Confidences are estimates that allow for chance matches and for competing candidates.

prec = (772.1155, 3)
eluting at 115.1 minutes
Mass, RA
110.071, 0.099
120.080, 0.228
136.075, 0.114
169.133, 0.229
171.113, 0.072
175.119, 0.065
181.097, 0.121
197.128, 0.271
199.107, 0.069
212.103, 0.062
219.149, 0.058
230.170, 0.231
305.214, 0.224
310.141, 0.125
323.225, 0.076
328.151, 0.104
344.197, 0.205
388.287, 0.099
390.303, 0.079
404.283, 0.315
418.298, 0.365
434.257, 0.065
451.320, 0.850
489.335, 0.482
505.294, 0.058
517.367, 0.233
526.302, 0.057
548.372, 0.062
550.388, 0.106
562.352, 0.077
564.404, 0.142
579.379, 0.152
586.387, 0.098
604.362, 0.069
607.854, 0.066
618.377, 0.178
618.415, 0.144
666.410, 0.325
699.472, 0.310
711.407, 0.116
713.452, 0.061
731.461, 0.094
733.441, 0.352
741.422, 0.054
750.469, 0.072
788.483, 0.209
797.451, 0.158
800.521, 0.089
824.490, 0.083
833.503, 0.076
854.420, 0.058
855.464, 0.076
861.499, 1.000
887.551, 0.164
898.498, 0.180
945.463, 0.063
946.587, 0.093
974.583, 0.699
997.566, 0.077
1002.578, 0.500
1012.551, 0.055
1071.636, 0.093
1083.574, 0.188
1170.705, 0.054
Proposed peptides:
#1 [TMTpro]-VITDQIPVFVTMSQK[TMTpro] - very high
PTMs: a TMTpro tag on the N-terminus and a TMTpro tag on K15
Molecular formula: C93[13C]14H178N20[15N]4O29S
Precursor mass error: -0.7 ppm
Share of listed intensity explained: 53%
Bond coverage: 14 of 14
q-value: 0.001
Cleavage: one end was not made by the enzyme
Peaks accounted for:
120.080,immonium F
169.133,internal-PV-CO
197.128,internal-PV
305.214,tag ion
344.197,internal-PVF
404.283,b1
451.320,y1
517.367,b2
562.352,y2-NH3
579.379,y2
618.415,b3
666.410,y3
733.441,b4
797.451,y4
833.503,a5
861.499,b5
898.498,y5
946.587,a6
974.583,b6
997.566,y6
1071.636,b7
1170.705,b8

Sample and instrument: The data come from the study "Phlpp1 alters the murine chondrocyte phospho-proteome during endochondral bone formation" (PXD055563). This sample is of Mus musculus origin. Sample details: material: chondrocytes; extract: total protein (unenriched); fraction: 07. Protein cleavage by trypsin. Instrument used: Orbitrap Fusion Lumos.